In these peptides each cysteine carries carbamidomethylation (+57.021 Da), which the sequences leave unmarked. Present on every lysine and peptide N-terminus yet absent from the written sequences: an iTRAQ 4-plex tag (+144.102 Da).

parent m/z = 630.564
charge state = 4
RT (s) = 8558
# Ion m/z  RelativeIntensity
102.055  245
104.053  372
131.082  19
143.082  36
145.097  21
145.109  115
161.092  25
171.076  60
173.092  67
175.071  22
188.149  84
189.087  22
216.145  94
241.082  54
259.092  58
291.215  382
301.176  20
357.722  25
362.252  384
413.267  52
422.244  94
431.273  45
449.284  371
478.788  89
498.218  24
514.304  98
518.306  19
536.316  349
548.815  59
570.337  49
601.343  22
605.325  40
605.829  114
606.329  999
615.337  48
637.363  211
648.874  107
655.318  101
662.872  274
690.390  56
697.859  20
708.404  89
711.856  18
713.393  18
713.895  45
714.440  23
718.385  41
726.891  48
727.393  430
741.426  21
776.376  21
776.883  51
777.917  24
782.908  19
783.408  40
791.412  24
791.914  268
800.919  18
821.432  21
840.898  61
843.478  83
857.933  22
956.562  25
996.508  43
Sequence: APKEELAS[Phospho]DLEEMATSSAK
Conf.: almost certain, 99%
Mods: phosphorylation on S8 | Elemental formula: C95[13C]9H176N24[15N]3O40PS | Bonds covered: 15 of 18 | Source protein: Nucleolar protein 56 (Nop56, Q9D6Z1) | Organism: Mus musculus | Measured neutral mass: 2518.227 Da | Residues the ladder does not order: P2-E4, S8-D9
Peak assignments:
- immonium E, 102.055
- immonium M, 104.053
- AT-CO internal, 145.097
- cleaved tag, 145.109
- TS-CO internal, 161.092
- TS-H2O internal, 171.076
- AT internal, 173.092
- SS internal, 175.071
- a1, 188.149
- TS internal, 189.087
- b1, 216.145
- EE-H2O internal, 241.082
- EE internal, 259.092
- y1, 291.215
- b4(2+), 357.722
- y2, 362.252
- b5(2+), 422.244
- y3-H2O, 431.273
- y3, 449.284
- b6(2+), 478.788
- b7(2+), 514.304
- y4-H2O, 518.306
- y4, 536.316
- b8-H3PO4(2+), 548.815
- b9-H3PO4(2+), 606.329
- y5, 637.363
- b9(2+), 655.318
- b10-H3PO4(2+), 662.872
- y6-H2O, 690.390
- y6, 708.404
- b10(2+), 711.856
- b4, 714.440
- b11-H3PO4(2+), 727.393
- PKEEL internal, 741.426
- b11(2+), 776.376
- b12-H3PO4(2+), 791.914
- y7-H2O, 821.432
- b12(2+), 840.898
- b5, 843.478
- b6, 956.562

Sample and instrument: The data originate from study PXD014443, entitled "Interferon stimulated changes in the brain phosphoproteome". Sampled organism(s): Mus musculus. The sample: material: primary astrocytes; extract: singly phosphorylated peptides; fraction: 2. Protein digestion was performed with trypsin. For these measurements the instrument was Q Exactive.